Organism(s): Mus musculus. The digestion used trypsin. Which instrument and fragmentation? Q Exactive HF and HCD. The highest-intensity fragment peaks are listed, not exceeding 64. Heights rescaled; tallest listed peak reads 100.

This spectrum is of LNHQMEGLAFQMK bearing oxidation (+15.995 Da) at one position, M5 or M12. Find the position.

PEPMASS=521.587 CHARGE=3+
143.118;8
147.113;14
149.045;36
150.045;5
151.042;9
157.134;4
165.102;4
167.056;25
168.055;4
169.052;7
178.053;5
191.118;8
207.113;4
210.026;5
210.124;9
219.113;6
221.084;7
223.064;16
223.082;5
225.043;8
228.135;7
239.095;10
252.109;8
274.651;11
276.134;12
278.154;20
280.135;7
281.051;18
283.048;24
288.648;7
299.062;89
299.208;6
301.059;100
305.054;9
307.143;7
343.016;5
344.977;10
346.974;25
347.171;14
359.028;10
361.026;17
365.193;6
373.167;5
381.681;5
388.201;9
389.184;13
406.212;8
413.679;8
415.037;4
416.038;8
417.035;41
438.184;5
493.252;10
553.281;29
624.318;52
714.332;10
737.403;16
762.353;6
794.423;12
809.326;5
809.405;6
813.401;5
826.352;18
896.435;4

What is seen for y2 at 278.154, y4 at 553.281 and y5 at 624.318 fits M5 and does not fit M12. The site turns out to be M5: LNHQM[Oxidation]EGLAFQMK.

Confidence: high
Identified fragments: [(624.32, "y5"), (553.28, "y4"), (278.15, "y2"), (826.35, "b7"), (737.40, "y6"), (347.17, "int AFQ"), (147.11, "y1"), (389.18, "y3-NH3"), (794.42, "y7"), (493.25, "b4"), (388.20, "y3-H2O"), (210.12, "b2-H2O"), (406.21, "y3"), (413.68, "b7^2"), (228.14, "b2"), (365.19, "b3"), (762.35, "b7-CH4SO"), (809.33, "b7-NH3")]